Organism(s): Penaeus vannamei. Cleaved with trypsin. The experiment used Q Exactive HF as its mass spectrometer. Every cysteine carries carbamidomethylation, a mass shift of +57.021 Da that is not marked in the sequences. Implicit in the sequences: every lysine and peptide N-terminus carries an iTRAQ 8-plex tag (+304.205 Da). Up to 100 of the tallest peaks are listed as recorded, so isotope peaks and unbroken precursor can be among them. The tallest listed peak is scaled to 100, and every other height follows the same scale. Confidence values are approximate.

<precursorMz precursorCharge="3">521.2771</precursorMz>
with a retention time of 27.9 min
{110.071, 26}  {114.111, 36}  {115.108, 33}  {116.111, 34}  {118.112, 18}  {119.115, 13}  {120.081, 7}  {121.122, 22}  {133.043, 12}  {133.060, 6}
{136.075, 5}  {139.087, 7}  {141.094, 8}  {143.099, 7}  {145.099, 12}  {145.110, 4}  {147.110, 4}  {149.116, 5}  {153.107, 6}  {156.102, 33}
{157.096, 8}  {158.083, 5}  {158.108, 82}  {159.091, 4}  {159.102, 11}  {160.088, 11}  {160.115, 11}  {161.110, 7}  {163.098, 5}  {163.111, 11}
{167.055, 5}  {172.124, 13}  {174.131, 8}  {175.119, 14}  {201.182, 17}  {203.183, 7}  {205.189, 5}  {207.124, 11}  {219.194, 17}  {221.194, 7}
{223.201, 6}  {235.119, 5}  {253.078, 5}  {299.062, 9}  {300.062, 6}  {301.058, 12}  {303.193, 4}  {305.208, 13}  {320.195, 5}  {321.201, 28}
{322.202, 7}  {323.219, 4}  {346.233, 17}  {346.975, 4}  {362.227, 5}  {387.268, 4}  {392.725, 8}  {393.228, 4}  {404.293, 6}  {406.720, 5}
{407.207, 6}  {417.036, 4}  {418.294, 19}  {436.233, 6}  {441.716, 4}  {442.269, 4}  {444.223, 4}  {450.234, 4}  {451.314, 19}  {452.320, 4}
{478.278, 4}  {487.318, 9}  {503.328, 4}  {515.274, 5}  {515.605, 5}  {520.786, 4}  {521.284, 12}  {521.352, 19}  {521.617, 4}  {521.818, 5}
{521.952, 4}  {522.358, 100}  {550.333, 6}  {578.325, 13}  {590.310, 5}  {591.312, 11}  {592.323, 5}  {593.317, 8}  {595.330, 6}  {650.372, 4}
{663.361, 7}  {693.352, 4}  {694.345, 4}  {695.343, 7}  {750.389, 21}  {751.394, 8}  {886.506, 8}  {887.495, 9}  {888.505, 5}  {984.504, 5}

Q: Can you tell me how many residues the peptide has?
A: Its length is 10 residues.

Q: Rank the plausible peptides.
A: LCPHSQVFNR
Reliability: 99%
Alternative assignments: -

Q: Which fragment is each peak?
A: 110.071 -> immonium H, 114.111 -> tag reporter, 115.108 -> tag reporter, 116.111 -> tag reporter, 118.112 -> tag reporter, 119.115 -> tag reporter, 121.122 -> tag reporter, 133.043 -> immonium C(cam), 175.119 -> y1+, 406.720 -> b4++, 418.294 -> b1+, 436.233 -> y3+, 444.223 -> y7++, 450.234 -> b5++, 515.274 -> p-H2O+++, 515.605 -> p-H2O+++ isotope, 550.333 -> a2+, 578.325 -> b2+, 663.361 -> y5+, 694.345 -> b9++, 750.389 -> y6+, 751.394 -> y6+ isotope, 984.504 -> y8+

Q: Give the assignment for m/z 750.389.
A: That's y6+ at m/z 750.389, in other words the last 6 residues (SQVFNR), charge 1+.